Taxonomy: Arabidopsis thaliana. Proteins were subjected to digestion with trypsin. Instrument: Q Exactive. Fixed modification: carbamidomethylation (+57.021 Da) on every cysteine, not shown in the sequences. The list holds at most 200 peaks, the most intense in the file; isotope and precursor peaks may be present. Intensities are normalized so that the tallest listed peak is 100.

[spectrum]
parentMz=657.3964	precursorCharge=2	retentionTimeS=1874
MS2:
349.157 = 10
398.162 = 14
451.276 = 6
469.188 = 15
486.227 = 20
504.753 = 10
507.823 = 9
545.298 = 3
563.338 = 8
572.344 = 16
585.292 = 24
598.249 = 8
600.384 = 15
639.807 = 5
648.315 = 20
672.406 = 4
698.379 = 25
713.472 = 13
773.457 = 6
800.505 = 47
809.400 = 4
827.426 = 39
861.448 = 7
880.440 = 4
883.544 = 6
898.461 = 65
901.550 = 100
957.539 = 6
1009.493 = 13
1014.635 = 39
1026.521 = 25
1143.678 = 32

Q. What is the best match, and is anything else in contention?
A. GIEITSLSRPIK
P(correct): 99%

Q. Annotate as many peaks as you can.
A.
ion	m/z
y8^2	451.276
y9^2	507.823
y10-18^2	563.338
y10^2	572.344
y5	600.384
y6	713.472
y7	800.505
y8-18	883.544
y8	901.550
b9	957.539
y9	1014.635
y10	1143.678

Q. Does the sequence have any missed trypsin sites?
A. Missed cleavages: none.